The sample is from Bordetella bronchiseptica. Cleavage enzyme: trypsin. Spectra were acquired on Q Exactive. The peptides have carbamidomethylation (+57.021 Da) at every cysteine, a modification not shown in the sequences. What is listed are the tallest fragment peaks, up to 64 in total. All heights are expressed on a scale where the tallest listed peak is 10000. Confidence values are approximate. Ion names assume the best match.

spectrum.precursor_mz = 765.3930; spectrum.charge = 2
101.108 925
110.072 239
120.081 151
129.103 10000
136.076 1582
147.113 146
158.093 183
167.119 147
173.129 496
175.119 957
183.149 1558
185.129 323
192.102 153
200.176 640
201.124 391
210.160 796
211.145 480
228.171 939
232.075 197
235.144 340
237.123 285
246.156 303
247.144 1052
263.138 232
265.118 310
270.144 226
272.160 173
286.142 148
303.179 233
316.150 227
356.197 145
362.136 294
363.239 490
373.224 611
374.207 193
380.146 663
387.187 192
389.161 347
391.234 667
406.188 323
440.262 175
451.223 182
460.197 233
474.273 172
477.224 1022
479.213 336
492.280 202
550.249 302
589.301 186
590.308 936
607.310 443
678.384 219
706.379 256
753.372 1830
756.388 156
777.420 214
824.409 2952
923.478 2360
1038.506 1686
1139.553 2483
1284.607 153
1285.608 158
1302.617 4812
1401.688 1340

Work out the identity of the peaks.
175.119 = y1 +R; 246.156 = y2 +A; 406.188 = y3 +C; 477.224 = y4 +A; 590.308 = y5 +L; 753.372 = y6 +Y; 824.409 = y7 +A; 923.478 = y8 +V; 1038.506 = y9 +D; 1139.553 = y10 +T; 1302.617 = y11 +Y; 1401.688 = y12 +V; 228.171 = b2 +KV; 391.234 = b3 +Y; 492.280 = b4 +T; 607.310 = b5 +D; 706.379 = b6 +V; 777.420 = b7 +A; 158.093 = y1-NH3; 389.161 = y3-NH3; 460.197 = y4-NH3; 210.160 = b2-H2O; 211.145 = b2-NH3; 373.224 = b3-H2O; 374.207 = b3-NH3; 474.273 = b4-H2O; 589.301 = b5-H2O; 101.108 = a1; 200.176 = a2; 363.239 = a3; 678.384 = a6; 756.388 = parent-H2O++; 185.129 = int(LA); 232.075 = int(AC); 235.144 = int(VY-CO); 237.123 = int(YT-CO); 263.138 = int(VY); 265.118 = int(YT); 286.142 = int(DVA); 316.150 = int(TDV); 362.136 = int(YTD-H2O); 380.146 = int(YTD); 387.187 = int(TDVA); 479.213 = int(VYTD); 136.076 = imm. Y

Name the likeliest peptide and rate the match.
KVYTDVAYLACAR 99%

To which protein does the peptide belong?
Bifunctional protein PutA (L490_1821, A0ABR4RCS8), residues 452 to 464.

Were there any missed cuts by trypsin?
1 found, after K1.